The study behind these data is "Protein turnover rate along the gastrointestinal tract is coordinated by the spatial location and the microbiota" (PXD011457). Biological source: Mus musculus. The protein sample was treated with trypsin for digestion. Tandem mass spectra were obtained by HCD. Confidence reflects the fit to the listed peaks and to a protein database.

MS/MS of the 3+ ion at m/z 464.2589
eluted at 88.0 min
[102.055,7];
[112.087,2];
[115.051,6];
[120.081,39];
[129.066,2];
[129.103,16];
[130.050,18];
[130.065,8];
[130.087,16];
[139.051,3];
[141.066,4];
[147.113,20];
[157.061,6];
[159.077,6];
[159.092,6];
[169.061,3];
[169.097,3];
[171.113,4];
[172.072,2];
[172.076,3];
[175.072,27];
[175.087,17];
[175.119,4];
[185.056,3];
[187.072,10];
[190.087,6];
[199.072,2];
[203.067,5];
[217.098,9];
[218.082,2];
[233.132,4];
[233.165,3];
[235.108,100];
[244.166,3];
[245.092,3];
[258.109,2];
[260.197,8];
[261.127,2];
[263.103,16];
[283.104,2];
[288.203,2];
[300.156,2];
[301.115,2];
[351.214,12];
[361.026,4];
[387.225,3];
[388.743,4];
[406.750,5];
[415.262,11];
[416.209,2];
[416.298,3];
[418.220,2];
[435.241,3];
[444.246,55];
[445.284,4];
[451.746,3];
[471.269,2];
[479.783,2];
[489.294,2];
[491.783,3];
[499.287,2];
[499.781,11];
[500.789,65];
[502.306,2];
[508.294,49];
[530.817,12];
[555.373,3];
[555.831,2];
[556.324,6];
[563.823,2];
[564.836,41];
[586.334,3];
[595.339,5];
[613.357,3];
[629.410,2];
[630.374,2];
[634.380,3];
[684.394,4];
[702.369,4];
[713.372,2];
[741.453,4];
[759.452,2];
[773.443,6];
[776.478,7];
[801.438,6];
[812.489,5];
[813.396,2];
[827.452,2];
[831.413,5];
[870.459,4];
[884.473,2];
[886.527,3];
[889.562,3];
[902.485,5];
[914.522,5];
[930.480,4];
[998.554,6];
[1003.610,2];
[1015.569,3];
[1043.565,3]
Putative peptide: DFIGEAWRLRK [very high, 99%]
PTMs: none
Monoisotopic mass: 1389.7517 Da
Mass error: +2.3 ppm
Share of listed intensity explained: 49%
Cleavages seen: 6 of 10
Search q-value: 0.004
From protein: L-threonine aldolase (Tha1, Q6XPS7)
Species: Mus musculus
Order taken from the database: D1-F2, A6-R8, L9-R10
Identified fragments:
102.055  imm(E)
112.087  imm(R-NH3)
120.081  imm(F)
129.103  y1-H2O
130.087  y1-NH3
147.113  y1
159.077  int(GE-CO)
159.092  imm(W)
169.061  int(GE-H2O)
171.113  int(IG)
187.072  int(GE)
235.108  a2
245.092  b2-H2O
258.109  int(GEA)
263.103  b2
300.156  int(IGE)
406.750  y6-NH3++
415.262  y6++
416.298  y3
471.269  y7-NH3++
479.783  y7++
499.287  y8-H2O++
499.781  y8-NH3++
508.294  y8++
555.373  y4-NH3
555.831  y9-H2O++
556.324  y9-NH3++
564.836  y9++
741.453  y5-NH3
812.489  y6-NH3
998.554  y8-NH3
Likely also present: DSQGNLFRNVLK [z=3] - b2 203.067, y2 260.197, y5 629.410, y6 776.478, y7 889.562, y8 1003.610